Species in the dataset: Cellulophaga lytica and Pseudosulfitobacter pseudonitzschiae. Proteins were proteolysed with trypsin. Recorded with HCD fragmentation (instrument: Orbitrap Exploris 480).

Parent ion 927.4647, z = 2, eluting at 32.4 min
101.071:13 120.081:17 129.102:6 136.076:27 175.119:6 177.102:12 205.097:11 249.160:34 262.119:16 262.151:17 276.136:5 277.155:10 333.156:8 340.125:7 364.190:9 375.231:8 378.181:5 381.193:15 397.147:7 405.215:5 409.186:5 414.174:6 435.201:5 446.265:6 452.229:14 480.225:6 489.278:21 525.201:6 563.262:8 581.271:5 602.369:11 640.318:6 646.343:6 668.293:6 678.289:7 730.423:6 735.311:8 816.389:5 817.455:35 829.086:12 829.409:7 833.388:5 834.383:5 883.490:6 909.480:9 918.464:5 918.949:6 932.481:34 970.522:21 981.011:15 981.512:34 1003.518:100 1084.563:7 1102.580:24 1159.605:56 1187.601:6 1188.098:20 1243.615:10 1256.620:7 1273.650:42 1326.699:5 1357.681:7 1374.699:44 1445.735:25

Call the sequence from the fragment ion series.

The 2+ precursor ion, m/z 927.4647, has neutral mass 1852.915 Da.

y series, read from the C-terminus, starting from water plus a proton (19.018):
y1 175.119: +156.101 = R
y2 262.151: +87.032 = S
y3 375.231: +113.080 = L/I
y4 489.278: +114.047 = N
y6 730.423: +241.145 = a mass that would fit L/I + Q
y7 817.455: +87.032 = S
y8 932.481: +115.026 = D
y9 1003.518: +71.037 = A
y10 1102.580: +99.062 = V
y11 1159.605: +57.025 = G
y12 1273.650: +114.045 = N
y13 1374.699: +101.049 = T
y14 1445.735: +71.036 = A
From the end of the y ladder to the whole peptide (MH+): 408.19 = a gap (residues unknown)

b series from the N-terminal end, starting value H+ (1.007):
b2 205.097: +204.090 = a mass that would fit F + G
b3 262.119: +57.022 = G
b4 409.186: +147.067 = F
b5 480.225: +71.039 = A
b6 581.271: +101.046 = T

These steps get as far as [204.090 Da]GFATNGVADS[241.145 Da]NLSR, leaving the gaps open. L = Leu or Ile.

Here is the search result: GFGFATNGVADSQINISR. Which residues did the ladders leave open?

204.090 = GF (calculated 204.090)
241.145 = QI (calculated 241.143)
Calculated mass 1852.907 Da; observed 1852.915 Da.

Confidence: confident
Explained peaks: 175.119 y1, 262.151 y2, 375.231 y3, 489.278 y4, 730.423 y6, 817.455 y7, 932.481 y8, 1003.518 y9, 1102.580 y10, 1159.605 y11, 1273.650 y12, 1374.699 y13, 1445.735 y14, 205.097 b2, 262.119 b3, 409.186 b4, 480.225 b5, 581.271 b6, 1256.620 y12-NH3, 1357.681 y13-NH3, 563.262 b6-H2O, 678.289 b7-NH3, 735.311 b8-NH3, 833.388 b9-H2O, 834.383 b9-NH3, 177.102 a2, 381.193 a4, 452.229 a5, 918.464 parent-H2O++, 918.949 parent-NH3++, 276.136 int(GFA), 101.071 immonium Q, 120.081 immonium F
Likely interfering peptide: YIQGGGGGQPFFATAGGKNPGGIAEALDK/3 at m/z 926.80, with 277.155 b2, 405.215 b3, 446.265 y4, 646.343 y6, 970.522 y10, 1084.563 y11, 1326.699 y14